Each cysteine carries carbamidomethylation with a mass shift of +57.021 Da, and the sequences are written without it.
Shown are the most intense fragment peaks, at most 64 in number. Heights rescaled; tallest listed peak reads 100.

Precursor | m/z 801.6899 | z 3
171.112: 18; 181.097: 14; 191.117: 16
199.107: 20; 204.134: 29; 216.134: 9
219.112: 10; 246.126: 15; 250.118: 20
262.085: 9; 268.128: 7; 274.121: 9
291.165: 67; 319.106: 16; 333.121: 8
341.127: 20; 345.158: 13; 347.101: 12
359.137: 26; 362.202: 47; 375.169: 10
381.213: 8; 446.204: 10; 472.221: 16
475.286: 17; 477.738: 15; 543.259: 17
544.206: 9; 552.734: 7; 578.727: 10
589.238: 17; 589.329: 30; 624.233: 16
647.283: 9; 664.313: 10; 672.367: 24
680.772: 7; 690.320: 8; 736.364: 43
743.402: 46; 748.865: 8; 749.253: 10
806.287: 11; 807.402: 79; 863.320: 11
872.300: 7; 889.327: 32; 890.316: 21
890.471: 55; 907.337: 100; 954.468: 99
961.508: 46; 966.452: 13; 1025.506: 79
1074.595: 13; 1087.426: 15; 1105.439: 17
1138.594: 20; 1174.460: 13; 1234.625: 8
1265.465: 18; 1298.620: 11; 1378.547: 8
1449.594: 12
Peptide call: KNCGECGTPTCLAFAM[Oxidation]NLASGK
Chance of being right: 99%
Elemental formula: C97H159N29O34S4 | Theoretical neutral mass: 2402.0487 Da | Mass error: -0.3 ppm | Measured neutral mass: 2402.048 Da
Peak annotations:
  907.34 b8+
  954.47 y9+
  807.40 y8+
  1025.51 y10+
  291.17 y3+
  890.47 y9-CH4SO+
  362.20 y4+
  743.40 y8-CH4SO+
  961.51 y10-CH4SO+
  736.36 y7+
  889.33 b8-H2O+
  589.33 y6+
  204.13 y2+
  359.14 int. PTC
  672.37 y7-CH4SO+
  890.32 b8-NH3+
  341.13 int. PTC-H2O
  1138.59 y11+
  199.11 int. TP
  171.11 int. TP-CO
  1265.47 b11+
  589.24 b5+
  543.26 int. PTCLA
  475.29 y5+
  1105.44 b10+
  319.11 int. CGT
  191.12 int. AF-CO
  624.23 b11-H2O++
  472.22 int. PTCL
  246.13 int. CL-CO
  1087.43 b10-H2O+
  477.74 y9++
  181.10 int. TP-H2O
  1074.60 y11-CH4SO+
  345.16 int. CLA
  1449.59 b13+
  347.10 int. CGE
  1298.62 y12+
  806.29 b7+
  446.20 int. TCLA
  219.11 int. AF
  375.17 int. TCL
  274.12 int. CL
  262.09 int. TC
  1378.55 b12+
  1234.63 y12-CH4SO+
  748.87 y14++
  333.12 int. AM[Oxidation]N
  680.77 b12-H2O++

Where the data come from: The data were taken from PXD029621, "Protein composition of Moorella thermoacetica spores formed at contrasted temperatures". Source organism: Moorella thermoacetica ATCC 39073. The sample: strain: ATCC 39073; material: spores; treatment: sporulation at 55 °C; medium: meat liver agar; extract: total spore protein extract. Proteolysis: trypsin. MS instrument: Exactive Plus | fragmentation: HCD.